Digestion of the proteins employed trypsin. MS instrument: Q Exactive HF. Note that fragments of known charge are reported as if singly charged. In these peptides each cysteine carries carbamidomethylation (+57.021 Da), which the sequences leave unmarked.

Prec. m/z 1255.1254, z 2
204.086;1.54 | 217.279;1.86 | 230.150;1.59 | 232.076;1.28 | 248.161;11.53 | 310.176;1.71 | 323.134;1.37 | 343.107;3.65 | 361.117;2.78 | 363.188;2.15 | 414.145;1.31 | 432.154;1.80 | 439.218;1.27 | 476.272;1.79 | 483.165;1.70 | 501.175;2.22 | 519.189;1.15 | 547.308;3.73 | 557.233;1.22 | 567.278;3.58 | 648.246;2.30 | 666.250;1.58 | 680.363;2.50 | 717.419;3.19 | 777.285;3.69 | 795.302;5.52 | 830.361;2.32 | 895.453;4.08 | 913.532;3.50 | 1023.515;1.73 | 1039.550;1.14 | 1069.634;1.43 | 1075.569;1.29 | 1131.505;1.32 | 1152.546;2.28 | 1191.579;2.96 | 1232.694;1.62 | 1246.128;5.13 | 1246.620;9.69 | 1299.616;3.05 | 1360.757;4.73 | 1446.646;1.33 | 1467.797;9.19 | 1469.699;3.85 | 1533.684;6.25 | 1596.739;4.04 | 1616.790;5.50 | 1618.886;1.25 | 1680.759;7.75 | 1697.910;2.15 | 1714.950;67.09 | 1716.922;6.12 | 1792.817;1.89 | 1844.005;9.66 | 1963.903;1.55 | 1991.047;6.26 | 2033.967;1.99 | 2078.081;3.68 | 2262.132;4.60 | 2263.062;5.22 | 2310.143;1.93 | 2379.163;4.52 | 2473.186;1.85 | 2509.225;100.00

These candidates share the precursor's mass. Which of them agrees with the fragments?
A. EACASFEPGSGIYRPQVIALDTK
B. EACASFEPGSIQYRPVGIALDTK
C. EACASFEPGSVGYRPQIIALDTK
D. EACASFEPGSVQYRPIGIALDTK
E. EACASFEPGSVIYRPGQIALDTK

Final answer: B, EACASFEPGSIQYRPVGIALDTK.

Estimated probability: 99%
Matched peaks: 230.150: y2-H2O; 232.076: int(AC); 248.161: y2; 343.107: b3-H2O; 361.117: b3; 363.188: y3; 414.145: b4-H2O; 432.154: b4; 476.272: y4; 501.175: b5-H2O; 519.189: b5; 547.308: y5; 648.246: b6-H2O; 666.250: b6; 717.419: y7; 777.285: b7-H2O; 795.302: b7; 913.532: y9; 1039.550: y19++; 1069.634: y10; 1232.694: y11; 1246.128: parent-H2O++; 1246.620: parent-NH3++; 1360.757: y12; 1596.739: b14; 1697.910: y16-NH3; 1714.950: y16; 1792.817: b16; 1844.005: y17; 1991.047: y18; 2033.967: b19; 2078.081: y19; 2509.225: parent